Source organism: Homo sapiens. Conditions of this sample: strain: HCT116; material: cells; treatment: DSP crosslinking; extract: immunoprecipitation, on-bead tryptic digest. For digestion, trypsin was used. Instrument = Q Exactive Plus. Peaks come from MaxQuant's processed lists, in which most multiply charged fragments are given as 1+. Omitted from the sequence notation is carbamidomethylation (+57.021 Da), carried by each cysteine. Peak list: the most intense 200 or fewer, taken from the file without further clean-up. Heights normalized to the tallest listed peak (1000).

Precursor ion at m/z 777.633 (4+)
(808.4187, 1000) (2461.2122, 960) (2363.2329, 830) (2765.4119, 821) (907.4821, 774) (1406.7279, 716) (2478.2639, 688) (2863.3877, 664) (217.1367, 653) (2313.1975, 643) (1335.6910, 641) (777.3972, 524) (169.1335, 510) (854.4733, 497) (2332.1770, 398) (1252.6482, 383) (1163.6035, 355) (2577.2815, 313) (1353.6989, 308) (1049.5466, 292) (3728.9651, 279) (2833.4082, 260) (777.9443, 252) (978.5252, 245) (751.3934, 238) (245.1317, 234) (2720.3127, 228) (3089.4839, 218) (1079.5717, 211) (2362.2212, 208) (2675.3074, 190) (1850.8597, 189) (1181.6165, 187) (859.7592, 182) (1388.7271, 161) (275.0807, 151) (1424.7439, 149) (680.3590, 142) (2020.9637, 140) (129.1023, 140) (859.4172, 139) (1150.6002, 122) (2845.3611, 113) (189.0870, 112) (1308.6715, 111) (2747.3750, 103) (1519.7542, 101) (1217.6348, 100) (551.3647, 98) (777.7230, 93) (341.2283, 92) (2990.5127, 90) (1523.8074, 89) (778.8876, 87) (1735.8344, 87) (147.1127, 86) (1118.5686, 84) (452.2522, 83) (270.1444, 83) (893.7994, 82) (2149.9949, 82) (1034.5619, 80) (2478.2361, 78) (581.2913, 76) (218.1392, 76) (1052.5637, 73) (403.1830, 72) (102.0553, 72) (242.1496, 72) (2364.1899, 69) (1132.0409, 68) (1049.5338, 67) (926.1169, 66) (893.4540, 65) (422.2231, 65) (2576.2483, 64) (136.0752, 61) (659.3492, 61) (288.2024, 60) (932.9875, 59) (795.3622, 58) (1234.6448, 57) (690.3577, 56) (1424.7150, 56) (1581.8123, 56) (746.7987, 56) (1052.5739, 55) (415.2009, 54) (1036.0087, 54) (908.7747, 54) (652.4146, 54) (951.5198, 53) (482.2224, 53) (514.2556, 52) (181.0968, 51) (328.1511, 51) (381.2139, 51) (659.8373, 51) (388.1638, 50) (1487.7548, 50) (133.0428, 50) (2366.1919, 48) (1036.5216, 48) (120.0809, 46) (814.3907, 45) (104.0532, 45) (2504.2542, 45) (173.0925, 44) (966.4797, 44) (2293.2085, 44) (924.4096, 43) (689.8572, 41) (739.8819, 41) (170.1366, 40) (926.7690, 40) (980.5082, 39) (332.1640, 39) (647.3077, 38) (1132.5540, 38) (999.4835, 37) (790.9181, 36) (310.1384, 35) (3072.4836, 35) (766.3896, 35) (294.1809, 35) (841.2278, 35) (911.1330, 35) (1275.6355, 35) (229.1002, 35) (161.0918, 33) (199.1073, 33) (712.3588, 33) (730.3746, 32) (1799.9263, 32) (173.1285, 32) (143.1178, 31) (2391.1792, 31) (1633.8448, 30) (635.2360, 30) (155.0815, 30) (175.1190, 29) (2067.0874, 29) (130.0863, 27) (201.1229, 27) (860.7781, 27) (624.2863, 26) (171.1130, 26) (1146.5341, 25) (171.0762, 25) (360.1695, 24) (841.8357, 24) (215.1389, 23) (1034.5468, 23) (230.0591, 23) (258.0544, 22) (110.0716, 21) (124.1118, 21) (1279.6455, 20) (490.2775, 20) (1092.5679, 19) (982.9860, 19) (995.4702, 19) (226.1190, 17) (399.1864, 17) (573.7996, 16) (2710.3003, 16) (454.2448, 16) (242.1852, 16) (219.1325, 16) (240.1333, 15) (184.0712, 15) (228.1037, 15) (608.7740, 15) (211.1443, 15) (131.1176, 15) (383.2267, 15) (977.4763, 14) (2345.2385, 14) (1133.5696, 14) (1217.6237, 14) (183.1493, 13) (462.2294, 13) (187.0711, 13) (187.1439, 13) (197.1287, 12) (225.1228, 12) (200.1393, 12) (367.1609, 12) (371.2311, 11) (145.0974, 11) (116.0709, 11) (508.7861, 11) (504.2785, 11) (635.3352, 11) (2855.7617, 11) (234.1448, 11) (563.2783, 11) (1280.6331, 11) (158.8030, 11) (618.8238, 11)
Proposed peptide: CNISEIKIEGLDSEMIMRPSETEINAK (high)
Modifications: only the fixed ones; Elemental formula: C129H219N35O47S3; Calculated monoisotopic mass: 3106.4985 Da; Protein: Intermembrane lipid transfer protein VPS13A (VPS13A, Q96RL7); Protein positions: 1070-1096; Species: Homo sapiens
Ion assignments:
102.06 immonium E
104.05 immonium M
129.10 y(1)-H2O
130.09 y(1)-NH3
133.04 a(1)
147.11 y(1)
200.14 y(2)-H2O
201.12 y(2)-NH3
258.05 b(2)-NH3
275.08 b(2)
360.17 a(3)
388.16 b(3)
751.39 y(13)-H2O^2
859.42 y(15)-H2O^2
926.12 b(24)^3
1132.04 y(20)^2
1252.65 y(22)^2
1275.64 y(11)
1308.67 y(23)-NH3^2
1388.73 y(12)
1519.75 y(13)
1735.83 y(15)
1850.86 y(16)
2020.96 y(18)
2149.99 y(19)
2391.18 y(21)
2504.25 y(22)
2720.31 y(24)
2833.41 y(25)